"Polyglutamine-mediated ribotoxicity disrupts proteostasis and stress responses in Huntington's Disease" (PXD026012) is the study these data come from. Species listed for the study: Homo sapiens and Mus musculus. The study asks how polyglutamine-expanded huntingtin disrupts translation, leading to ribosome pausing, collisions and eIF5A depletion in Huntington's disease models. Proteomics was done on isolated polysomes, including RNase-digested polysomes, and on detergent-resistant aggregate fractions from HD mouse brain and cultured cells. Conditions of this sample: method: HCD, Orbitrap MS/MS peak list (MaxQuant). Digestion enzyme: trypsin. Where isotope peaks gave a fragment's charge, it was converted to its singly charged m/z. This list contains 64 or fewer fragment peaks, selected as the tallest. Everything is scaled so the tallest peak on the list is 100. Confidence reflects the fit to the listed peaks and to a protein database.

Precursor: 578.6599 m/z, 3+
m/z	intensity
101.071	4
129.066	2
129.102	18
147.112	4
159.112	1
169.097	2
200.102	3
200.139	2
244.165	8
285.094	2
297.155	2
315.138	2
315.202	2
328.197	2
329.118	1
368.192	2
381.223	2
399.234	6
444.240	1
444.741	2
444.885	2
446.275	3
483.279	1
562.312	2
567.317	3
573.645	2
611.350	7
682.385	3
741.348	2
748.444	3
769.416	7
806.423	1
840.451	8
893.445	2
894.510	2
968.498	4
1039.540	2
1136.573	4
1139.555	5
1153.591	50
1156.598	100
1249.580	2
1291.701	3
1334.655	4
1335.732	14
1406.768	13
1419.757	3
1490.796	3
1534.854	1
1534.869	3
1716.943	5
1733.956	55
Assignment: AGAKAPAKAQASAPAQAPK (0.99)
PTMs: none
Chemical formula: C75H128N24O23
Share of listed intensity explained: 49%
Backbone bonds with an ion: 15 of 18
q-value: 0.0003
Ion assignments: 147.11 -> y1+, 244.17 -> y2+, 315.20 -> y3+, 611.35 -> y6+, 682.39 -> y7+, 769.42 -> y8+, 840.45 -> y9+, 968.50 -> y10+, 1039.54 -> y11+, 1335.73 -> y14+, 1406.77 -> y15+, 1534.87 -> y16+, 129.07 -> b2+, 200.10 -> b3+, 328.20 -> b4+, 399.23 -> b5+, 567.32 -> b7+, 894.51 -> b10+, 483.28 -> b11++, 562.31 -> b13++, 1291.70 -> b15+, 1419.76 -> b16+, 1490.80 -> b17+, 129.10 -> y1-H2O+, 381.22 -> b5-H2O+, 748.44 -> b9-H2O+, 101.07 -> a2+, 1733.96 -> parent+, 297.16 -> internal PAQ, 368.19 -> internal APAQ